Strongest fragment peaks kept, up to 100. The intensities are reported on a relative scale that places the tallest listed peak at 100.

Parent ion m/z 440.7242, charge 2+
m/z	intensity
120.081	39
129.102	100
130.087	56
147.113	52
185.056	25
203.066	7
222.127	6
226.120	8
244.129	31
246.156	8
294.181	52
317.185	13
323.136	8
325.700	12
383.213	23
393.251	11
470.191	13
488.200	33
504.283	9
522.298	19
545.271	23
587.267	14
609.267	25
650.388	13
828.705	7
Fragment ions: 147.113 (y1 +K), 294.181 (y2 +F), 393.251 (y3 +V), 522.298 (y4 +E), 650.388 (y5 +K), 325.700 (y5^2), 383.213 (y6^2 +D), 488.200 (b4), 587.267 (b5 +V), 129.102 (y1-18), 130.087 (y1-17), 504.283 (y4-18), 317.185 (y5-17^2), 470.191 (b4-18), 203.066 (a2), 244.129 (internal DK), 120.081 (Imm-F)
Interpretation: DDKEVFK, 0.99
Precursor error: +0.1 ppm
Intensity explained: 82%
Cleavages seen: 6 of 6
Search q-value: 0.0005
Source protein: Membrane bound C2 domain protein (Vp115), putative (AFUA_7G01840, Q4WAM6)
Location: 1164-1170
Measured neutral mass: 879.434 Da
Stretches of unproven order: none

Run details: Sample details: material: resting conidia. The peptides come from proteins digested with trypsin. The instrument in this experiment was Q Exactive.